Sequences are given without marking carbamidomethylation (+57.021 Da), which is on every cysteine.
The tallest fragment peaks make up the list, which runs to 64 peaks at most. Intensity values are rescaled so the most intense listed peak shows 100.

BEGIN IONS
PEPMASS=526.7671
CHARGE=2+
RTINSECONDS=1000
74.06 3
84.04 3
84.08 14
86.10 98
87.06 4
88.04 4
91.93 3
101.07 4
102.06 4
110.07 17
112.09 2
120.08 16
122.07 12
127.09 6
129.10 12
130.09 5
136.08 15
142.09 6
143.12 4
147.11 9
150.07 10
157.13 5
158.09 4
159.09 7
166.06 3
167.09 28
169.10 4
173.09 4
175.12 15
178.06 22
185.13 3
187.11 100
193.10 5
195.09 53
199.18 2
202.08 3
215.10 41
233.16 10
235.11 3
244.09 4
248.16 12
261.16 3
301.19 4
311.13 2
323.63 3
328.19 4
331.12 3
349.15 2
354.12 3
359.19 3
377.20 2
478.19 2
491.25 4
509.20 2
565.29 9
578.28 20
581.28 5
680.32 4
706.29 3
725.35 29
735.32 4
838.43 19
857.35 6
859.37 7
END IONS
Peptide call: DVIFSNETK, high
Modifications: none
Calculated mass: 1051.5186 Da
Precursor mass error: +1.0 ppm
Intensity explained: 60%
Bond coverage: 7 of 8
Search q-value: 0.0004
Order taken from the database: D1-V2
Identified fragments:
m/z 147.11: y1
m/z 248.16: y2
m/z 377.20: y3
m/z 491.25: y4
m/z 578.28: y5
m/z 725.35: y6
m/z 838.43: y7
m/z 215.10: b2
m/z 328.19: b3
m/z 129.10: y1-H2O
m/z 130.09: y1-NH3
m/z 359.19: y3-H2O
m/z 88.04: a1
m/z 187.11: a2
m/z 202.08: SN internal
m/z 233.16: IF-CO internal
m/z 235.11: FS internal
m/z 244.09: NE internal
m/z 261.16: IF internal
m/z 331.12: SNE internal
m/z 349.15: FSN internal
m/z 478.19: FSNE internal
m/z 74.06: immonium T
m/z 84.04: immonium E-H2O
m/z 84.08: immonium K-NH3
m/z 86.10: immonium L/I
m/z 87.06: immonium N
m/z 102.06: immonium E
m/z 120.08: immonium F

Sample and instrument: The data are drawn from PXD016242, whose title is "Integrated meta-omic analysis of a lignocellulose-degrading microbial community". Recorded for this sample: organism: SEM1b microbial consortium (Ruminiclostridium thermocellum, Coprothermobacter proteolyticus, Methanothermobacter thermautotrophicus and others); material: cells from culture; medium: spruce cellulose medium; time: 13 h. enzyme=trypsin. Mass spectrometer: Q Exactive. Fragmentation method: HCD.